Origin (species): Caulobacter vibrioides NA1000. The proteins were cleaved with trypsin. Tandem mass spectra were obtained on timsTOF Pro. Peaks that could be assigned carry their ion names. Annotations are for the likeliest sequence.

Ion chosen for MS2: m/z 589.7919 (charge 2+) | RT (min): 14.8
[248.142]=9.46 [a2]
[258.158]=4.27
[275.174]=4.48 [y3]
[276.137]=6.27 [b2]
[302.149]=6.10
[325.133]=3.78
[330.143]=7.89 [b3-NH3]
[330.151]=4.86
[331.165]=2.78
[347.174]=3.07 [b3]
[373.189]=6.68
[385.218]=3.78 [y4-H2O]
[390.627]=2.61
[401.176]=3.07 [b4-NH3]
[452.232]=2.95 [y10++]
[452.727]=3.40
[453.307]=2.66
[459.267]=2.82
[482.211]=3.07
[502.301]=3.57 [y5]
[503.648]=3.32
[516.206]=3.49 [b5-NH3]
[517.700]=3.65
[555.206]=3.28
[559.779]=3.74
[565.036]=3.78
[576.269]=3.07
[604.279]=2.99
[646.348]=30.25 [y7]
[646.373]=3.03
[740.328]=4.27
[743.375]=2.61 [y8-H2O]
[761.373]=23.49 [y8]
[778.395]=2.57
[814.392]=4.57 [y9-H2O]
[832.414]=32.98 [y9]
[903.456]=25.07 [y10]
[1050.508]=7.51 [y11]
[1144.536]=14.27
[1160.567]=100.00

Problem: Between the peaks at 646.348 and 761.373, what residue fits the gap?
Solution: The two peaks differ by 115.025; this matches aspartate (D), residue mass 115.027.

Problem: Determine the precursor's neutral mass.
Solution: 1177.569 Da, found by subtracting 1.00728 from the m/z and multiplying the difference by 2.

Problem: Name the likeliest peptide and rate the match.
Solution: {"QFAADGSVQGAK": "very high, 99%"}

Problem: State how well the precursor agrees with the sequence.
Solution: From the calculated m/z, 589.7937, an error of -3.0 ppm follows.